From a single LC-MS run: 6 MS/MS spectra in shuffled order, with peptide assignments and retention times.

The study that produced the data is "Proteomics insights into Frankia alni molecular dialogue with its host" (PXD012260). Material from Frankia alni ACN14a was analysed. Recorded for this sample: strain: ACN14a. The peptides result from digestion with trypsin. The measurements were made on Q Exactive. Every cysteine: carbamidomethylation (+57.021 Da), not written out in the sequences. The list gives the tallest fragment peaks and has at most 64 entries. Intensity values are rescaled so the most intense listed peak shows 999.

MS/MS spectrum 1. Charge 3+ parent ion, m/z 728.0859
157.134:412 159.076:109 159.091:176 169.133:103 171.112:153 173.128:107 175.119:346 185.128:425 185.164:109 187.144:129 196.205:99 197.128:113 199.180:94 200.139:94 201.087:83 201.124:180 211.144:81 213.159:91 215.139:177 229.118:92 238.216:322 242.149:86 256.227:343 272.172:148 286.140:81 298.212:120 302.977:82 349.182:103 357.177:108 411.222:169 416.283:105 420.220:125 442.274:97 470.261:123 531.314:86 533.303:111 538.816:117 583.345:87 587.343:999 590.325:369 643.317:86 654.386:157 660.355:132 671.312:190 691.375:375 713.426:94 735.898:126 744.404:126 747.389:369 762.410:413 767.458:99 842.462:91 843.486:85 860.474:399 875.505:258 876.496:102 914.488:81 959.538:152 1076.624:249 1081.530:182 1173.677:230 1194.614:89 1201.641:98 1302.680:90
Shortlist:
1. AILGDIAILTGGQVISEDVGLK: 99%
Labelled peaks: 416.283 is y4, 531.314 is y5, 660.355 is y6, 747.389 is y7, 860.474 is y8, 959.538 is y9, 1201.641 is y12, 1302.680 is y13, 185.128 is b2, 298.212 is b3, 470.261 is b5, 583.345 is b6, 654.386 is b7, 767.458 is b8, 842.462 is y8-H2O, 157.134 is a2, 286.140 is int. LGD, 357.177 is int. GDIA
Looks chimeric with: LAADGGWPVVDLLLATGLASSR (3+, m/z 728.06): 175.119 is y1, 349.182 is y3, 420.220 is y4, 533.303 is y5, 590.325 is y6, 671.312 is b7, 691.375 is y7, 762.410 is y8, 1081.530 is b11, 1194.614 is b12
Eluted at 60.4 min

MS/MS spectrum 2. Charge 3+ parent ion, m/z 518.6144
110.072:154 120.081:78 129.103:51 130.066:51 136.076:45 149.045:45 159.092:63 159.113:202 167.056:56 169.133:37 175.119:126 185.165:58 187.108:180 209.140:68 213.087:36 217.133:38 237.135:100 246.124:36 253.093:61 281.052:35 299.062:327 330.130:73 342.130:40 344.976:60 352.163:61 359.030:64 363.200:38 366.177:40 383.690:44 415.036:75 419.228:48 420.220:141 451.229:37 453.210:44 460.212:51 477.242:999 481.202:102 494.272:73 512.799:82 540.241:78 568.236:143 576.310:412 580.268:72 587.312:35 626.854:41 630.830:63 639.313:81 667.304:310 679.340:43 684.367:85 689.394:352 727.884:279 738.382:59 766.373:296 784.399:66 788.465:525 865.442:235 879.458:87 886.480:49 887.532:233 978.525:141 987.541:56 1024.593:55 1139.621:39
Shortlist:
1. VSDIDHVVLVGGSTR: 99%
Labelled peaks: 175.119 is y1, 363.200 is y3, 420.220 is y4, 477.242 is y5, 576.310 is y6, 689.394 is y7, 788.465 is y8, 887.532 is y9, 1024.593 is y10, 512.799 is y10 2+, 1139.621 is y11, 626.854 is y12 2+, 684.367 is y13 2+, 727.884 is y14 2+, 187.108 is b2, 667.304 is b6, 766.373 is b7, 383.690 is b7 2+, 865.442 is b8, 978.525 is b9, 460.212 is y5-NH3, 587.312 is b12-H2O 2+, 630.830 is b13-H2O 2+, 159.113 is a2, 639.313 is a6, 738.382 is a7, 209.140 is int. HV-CO, 237.135 is int. HV, 253.093 is int. DH, 352.163 is int. DHV, 366.177 is int. IDH, 451.229 is int. DHVV, 481.202 is int. DIDH, 110.072 is imm H
Eluted at 37.2 min

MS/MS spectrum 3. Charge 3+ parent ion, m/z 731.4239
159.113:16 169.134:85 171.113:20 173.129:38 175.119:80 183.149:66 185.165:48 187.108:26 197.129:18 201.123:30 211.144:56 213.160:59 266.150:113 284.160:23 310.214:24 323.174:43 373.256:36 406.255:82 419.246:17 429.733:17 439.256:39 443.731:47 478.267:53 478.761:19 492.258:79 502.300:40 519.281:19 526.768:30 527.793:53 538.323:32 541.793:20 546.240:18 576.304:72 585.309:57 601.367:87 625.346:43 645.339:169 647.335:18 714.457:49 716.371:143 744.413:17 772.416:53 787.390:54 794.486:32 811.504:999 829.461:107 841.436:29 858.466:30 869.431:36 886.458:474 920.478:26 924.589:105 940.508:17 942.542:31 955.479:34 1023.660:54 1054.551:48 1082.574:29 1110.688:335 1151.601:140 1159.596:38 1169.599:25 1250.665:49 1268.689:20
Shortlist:
1. VAGLHFFNPVSVLPLVEVVR: 99%
Labelled peaks: 175.119 is y1, 373.256 is y3, 502.300 is y4, 601.367 is y5, 714.457 is y6, 811.504 is y7, 406.255 is y7 2+, 924.589 is y8, 1023.660 is y9, 1110.688 is y10, 171.113 is b2, 625.346 is b6, 772.416 is b7, 886.458 is b8, 443.731 is b8 2+, 492.258 is b9 2+, 1082.574 is b10, 541.793 is b10 2+, 585.309 is b11 2+, 1268.689 is b12, 869.431 is b8-NH3, 1151.601 is b11-H2O, 576.304 is b11-H2O 2+, 1250.665 is b12-H2O, 858.466 is a8, 159.113 is int. VS-CO, 169.134 is int. PV-CO, 183.149 is int. LP-CO, 185.165 is int. VL-CO, 187.108 is int. VS, 197.129 is int. PV, 211.144 is int. LP, 213.160 is int. VL, 266.150 is int. PVS-H2O, 284.160 is int. PVS, 310.214 is int. VLP, 439.256 is int. PLVE, 538.323 is int. PLVEV
Eluted at 60.0 min

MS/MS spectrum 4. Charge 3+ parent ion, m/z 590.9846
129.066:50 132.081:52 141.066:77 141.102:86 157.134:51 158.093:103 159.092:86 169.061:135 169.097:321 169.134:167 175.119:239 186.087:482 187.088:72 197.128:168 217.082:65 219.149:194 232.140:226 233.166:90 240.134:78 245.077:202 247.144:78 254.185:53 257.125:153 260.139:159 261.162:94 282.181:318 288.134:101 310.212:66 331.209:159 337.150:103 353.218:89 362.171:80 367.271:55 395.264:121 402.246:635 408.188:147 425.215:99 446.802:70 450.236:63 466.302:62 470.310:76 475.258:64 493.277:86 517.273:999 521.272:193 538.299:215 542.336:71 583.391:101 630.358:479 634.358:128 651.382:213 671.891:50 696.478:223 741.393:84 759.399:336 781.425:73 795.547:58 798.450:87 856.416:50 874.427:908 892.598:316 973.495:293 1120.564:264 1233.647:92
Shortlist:
1. ANAPAIIFVDEIDAVGR: 99%
Labelled peaks: 175.119 is y1, 232.140 is y2, 331.209 is y3, 402.246 is y4, 517.273 is y5, 630.358 is y6, 759.399 is y7, 874.427 is y8, 973.495 is y9, 1120.564 is y10, 1233.647 is y11, 186.087 is b2, 257.125 is b3, 425.215 is b5, 538.299 is b6, 651.382 is b7, 798.450 is b8, 741.393 is y7-H2O, 856.416 is y8-H2O, 169.061 is b2-NH3, 337.150 is b4-NH3, 408.188 is b5-NH3, 521.272 is b6-NH3, 634.358 is b7-NH3, 781.425 is b8-NH3, 158.093 is a2, 141.102 is int. AP-CO, 169.097 is int. AP, 217.082 is int. DE-CO, 219.149 is int. FV-CO, 233.166 is int. IF-CO, 240.134 is int. APA, 245.077 is int. DE, 247.144 is int. FV, 261.162 is int. IF, 282.181 is int. PAI, 353.218 is int. APAI, 362.171 is int. FVD, 395.264 is int. PAII, 475.258 is int. IFVD, 542.336 is int. PAIIF
Eluted at 58.7 min

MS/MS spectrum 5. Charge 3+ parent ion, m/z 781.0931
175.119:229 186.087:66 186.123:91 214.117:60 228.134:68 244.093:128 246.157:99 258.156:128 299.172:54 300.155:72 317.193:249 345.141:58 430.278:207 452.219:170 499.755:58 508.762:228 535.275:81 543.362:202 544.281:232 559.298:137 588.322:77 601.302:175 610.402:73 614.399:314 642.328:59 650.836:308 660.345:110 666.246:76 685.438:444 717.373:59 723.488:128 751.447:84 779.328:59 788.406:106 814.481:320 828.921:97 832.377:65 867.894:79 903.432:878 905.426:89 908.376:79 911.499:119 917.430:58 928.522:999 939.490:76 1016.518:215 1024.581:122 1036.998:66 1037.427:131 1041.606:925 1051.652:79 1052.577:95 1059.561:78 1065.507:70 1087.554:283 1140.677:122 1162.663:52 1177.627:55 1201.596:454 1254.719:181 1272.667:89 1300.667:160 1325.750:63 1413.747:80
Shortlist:
1. RTPGFTGADLANVLNEAALLAAR: 99%
Labelled peaks: 175.119 is y1, 246.157 is y2, 317.193 is y3, 430.278 is y4, 543.362 is y5, 614.399 is y6, 685.438 is y7, 814.481 is y8, 928.522 is y9, 1041.606 is y10, 1140.677 is y11, 1254.719 is y12, 1325.750 is y13, 258.156 is b2, 559.298 is b5, 660.345 is b6, 717.373 is b7, 788.406 is b8, 903.432 is b9, 452.219 is b9 2+, 1016.518 is b10, 508.762 is b10 2+, 1087.554 is b11, 544.281 is b11 2+, 1201.596 is b12, 601.302 is b12 2+, 1300.667 is b13, 650.836 is b13 2+, 1413.747 is b14, 828.921 is b16 2+, 911.499 is y9-NH3, 1024.581 is y10-NH3, 499.755 is b10-H2O 2+, 535.275 is b11-H2O 2+, 1059.561 is a11, 1272.667 is a13, 186.087 is int. AN, 186.123 is int. NV-CO, 214.117 is int. NV, 228.134 is int. LN, 244.093 is int. NE, 299.172 is int. LAN, 300.155 is int. ADL, 345.141 is int. TGAD
Eluted at 59.0 min

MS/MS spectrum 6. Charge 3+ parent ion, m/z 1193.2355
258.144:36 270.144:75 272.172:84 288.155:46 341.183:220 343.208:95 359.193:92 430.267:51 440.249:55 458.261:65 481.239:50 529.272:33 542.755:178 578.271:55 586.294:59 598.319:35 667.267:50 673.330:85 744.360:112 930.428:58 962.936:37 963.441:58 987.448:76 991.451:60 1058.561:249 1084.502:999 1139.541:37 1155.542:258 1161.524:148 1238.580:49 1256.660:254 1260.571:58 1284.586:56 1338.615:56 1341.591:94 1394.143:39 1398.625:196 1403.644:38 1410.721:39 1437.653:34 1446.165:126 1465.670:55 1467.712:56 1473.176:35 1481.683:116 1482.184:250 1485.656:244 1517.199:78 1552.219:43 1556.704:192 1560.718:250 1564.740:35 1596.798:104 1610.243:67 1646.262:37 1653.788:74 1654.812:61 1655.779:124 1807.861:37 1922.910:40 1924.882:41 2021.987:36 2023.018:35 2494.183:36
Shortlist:
1. SLSAVSAASQRPTPGGEGPGDVASGGEAPGGEASGGEAPR: 99%
Labelled peaks: 272.172 is y2, 343.208 is y3, 529.272 is y5, 586.294 is y6, 673.330 is y7, 744.360 is y8, 930.428 is y10, 987.448 is y11, 1084.502 is y12, 542.755 is y12 2+, 1155.542 is y13, 578.271 is y13 2+, 1284.586 is y14, 1341.591 is y15, 1398.625 is y16, 1485.656 is y17, 1556.704 is y18, 1655.779 is y19, 1924.882 is y22, 962.936 is y22 2+, 991.451 is y23 2+, 1161.524 is y27 2+, 1260.571 is y29 2+, 1338.615 is y30 2+, 1446.165 is y32 2+, 1481.683 is y33 2+, 1517.199 is y34 2+, 1560.718 is y35 2+, 1610.243 is y36 2+, 288.155 is b3, 359.193 is b4, 458.261 is b5, 1058.561 is b11, 1256.660 is b13, 1410.721 is b15, 1596.798 is b17, 1922.910 is b21, 2021.987 is b22, 2494.183 is b28, 1394.143 is y31-NH3 2+, 1437.653 is y32-NH3 2+, 1473.176 is y33-NH3 2+, 270.144 is b3-H2O, 341.183 is b4-H2O, 440.249 is b5-H2O, 598.319 is b7-H2O, 1238.580 is b28-H2O 2+, 430.267 is a5, 258.144 is int. SAV, 963.441 is y22 2+ isotope, 1482.184 is y33 2+ isotope
Eluted at 33.2 min